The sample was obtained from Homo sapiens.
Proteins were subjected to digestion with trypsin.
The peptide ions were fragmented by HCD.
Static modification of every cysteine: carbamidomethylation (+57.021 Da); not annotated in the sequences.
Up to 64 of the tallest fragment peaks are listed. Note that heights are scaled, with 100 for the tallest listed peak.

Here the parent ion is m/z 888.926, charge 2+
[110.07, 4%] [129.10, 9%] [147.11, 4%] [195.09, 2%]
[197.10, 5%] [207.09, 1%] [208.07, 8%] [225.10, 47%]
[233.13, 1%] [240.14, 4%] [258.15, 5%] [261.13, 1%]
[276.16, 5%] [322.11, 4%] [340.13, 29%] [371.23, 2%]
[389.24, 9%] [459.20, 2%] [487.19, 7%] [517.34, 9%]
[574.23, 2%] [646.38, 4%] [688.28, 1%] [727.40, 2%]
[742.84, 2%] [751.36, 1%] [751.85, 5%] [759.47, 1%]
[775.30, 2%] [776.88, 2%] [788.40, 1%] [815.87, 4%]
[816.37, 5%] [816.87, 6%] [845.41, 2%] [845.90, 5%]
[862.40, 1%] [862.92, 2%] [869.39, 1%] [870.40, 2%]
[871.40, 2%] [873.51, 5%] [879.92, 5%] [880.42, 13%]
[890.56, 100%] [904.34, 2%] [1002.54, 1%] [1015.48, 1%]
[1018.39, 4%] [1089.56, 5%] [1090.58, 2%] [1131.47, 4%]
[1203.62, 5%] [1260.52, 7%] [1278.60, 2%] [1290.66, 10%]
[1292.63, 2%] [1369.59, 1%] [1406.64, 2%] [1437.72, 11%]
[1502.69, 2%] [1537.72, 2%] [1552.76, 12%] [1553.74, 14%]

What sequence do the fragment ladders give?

At charge 2+, a precursor m/z of 888.926 gives a neutral mass of 1775.837 Da.

Beginning at water plus a proton (19.018), read the y ions from the C-terminus:
y1 147.11: +128.09 = K
y2 276.16: +129.05 = E
y3 389.24: +113.08 = L/I
y4 517.34: +128.10 = K
y5 646.38: +129.04 = E
y6 759.47: +113.09 = L/I
y7 873.51: +114.04 = N
y8 1002.54: +129.03 = E
y10 1203.62: +201.08 = possibly N + S (order not shown)
y11 1290.66: +87.04 = S
y12 1437.72: +147.06 = F
y13 1552.76: +115.04 = D
Step from the last y ion to MH+: 224.08 = possibly H + S (order not shown)

b series (read from the N-terminus; start 1.007, a proton):
b2 225.10: +224.09 = possibly H + S (order not shown)
b3 340.13: +115.03 = D
b4 487.19: +147.06 = F
b5 574.23: +87.04 = S
b6 688.28: +114.05 = N
b7 775.30: +87.02 = S
b8 904.34: +129.04 = E
b9 1018.39: +114.05 = N
b10 1131.47: +113.08 = L/I
b11 1260.52: +129.05 = E

Reading, N- to C-terminus: (224.09 Da)DFSNSENLEKLEK (unresolved stretches are given as masses). L is written for L/I.

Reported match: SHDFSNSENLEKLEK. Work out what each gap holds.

The gap of 224.09 is SH, calculated 224.091.
Calculated mass 1775.833 Da; observed 1775.837 Da.

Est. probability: 99%
Fragment ions:
| m/z | ion |
|---|---|
| 225.10 | b2 |
| 340.13 | b3 |
| 880.42 | p-NH3++ |
| 1552.76 | y13 |
| 1437.72 | y12 |
| 1290.66 | y11 |
| 389.24 | y3 |
| 517.34 | y4 |
| 129.10 | y1-H2O |
| 1260.52 | b11 |
| 487.19 | b4 |
| 816.87 | b14++ M+2 |
| 197.10 | a2 |
| 258.15 | y2-H2O |
| 1203.62 | y10 |
| 873.51 | y7 |
| 816.37 | b14++ M+1 |
| 879.92 | p-H2O++ |
| 276.16 | y2 |
| 322.11 | b3-H2O |
| 815.87 | b14++ |
| 147.11 | y1 |
| 1131.47 | b10 |
| 1018.39 | b9 |
| 110.07 | imm. H |
| 646.38 | y5 |
| 574.23 | b5 |
| 775.30 | b7 |
| 776.88 | y13++ |
| 904.34 | b8 |
| 742.84 | b13-NH3++ |
| 371.23 | y3-H2O |
| 845.41 | y14++ |
| 459.20 | a4 |
| 759.47 | y6 |
| 751.36 | b13++ |
| 688.28 | b6 |
| 207.09 | b2-H2O |
| 1002.54 | y8 |